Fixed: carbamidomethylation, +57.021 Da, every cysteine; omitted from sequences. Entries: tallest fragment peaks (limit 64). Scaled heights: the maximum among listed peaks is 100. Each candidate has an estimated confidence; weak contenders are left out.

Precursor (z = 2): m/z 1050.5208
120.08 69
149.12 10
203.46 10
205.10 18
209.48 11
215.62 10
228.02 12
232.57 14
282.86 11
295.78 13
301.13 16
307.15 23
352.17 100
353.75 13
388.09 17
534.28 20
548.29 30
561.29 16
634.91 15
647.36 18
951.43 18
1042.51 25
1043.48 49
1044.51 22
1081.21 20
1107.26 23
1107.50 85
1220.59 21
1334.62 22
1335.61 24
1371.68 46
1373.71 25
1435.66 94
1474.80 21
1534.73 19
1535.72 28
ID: FGFLTVTNLGVENM(+15.99)NHYK
Conf.: probable
Formula: C95H142N24O28S | Share of listed intensity explained: 57% | Measured neutral mass: 2099.027 Da | Order not fixed by the main ion series: F1-G2, L4-T5, G10-M14, N15-K18
Identified fragments: 120.08 [imm F] | 205.10 [b2] | 301.13 [internal HY] | 352.17 [b3] | 548.29 [b5-18] | 561.29 [y4] | 647.36 [b6-18] | 1107.50 [y9] | 1220.59 [y10] | 1334.62 [y11] | 1335.61 [y11 M+1] | 1435.66 [y12] | 1534.73 [y13] | 1535.72 [y13 M+1]

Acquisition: The sample is from Homo sapiens. Proteins were digested with trypsin. Which fragmentation method? HCD.